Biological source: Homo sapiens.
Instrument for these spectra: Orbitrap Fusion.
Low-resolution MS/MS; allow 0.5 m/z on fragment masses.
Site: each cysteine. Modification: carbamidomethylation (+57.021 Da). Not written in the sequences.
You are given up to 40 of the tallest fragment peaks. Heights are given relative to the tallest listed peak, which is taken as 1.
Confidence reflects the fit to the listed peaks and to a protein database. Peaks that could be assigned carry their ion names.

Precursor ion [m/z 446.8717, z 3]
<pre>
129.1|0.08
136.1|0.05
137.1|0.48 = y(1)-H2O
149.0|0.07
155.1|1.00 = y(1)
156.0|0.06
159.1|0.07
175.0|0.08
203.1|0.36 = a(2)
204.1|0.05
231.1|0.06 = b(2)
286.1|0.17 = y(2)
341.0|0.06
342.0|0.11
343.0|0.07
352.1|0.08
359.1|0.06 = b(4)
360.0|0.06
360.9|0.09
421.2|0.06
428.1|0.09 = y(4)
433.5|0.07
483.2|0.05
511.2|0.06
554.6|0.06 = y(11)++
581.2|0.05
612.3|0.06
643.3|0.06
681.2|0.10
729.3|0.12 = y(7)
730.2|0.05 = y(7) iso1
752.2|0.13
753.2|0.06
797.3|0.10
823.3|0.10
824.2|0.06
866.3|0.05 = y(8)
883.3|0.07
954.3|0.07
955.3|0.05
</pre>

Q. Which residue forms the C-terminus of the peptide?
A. K, lysine.

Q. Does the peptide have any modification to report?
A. Yes, it is modified: a heavy SILAC label on K13.

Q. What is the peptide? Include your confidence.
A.
1) VMAGNHGEDAAMK(+8), probability 99%

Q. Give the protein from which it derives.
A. Late secretory pathway protein AVL9 homolog (AVL9, Q8NBF6), residues 280 to 292.

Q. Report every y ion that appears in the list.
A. y1, y2, y4, y7, y8 and y11.

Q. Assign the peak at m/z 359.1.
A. Identity of m/z 359.1: b(4) - the first 4 residues (VMAG), charge 1+.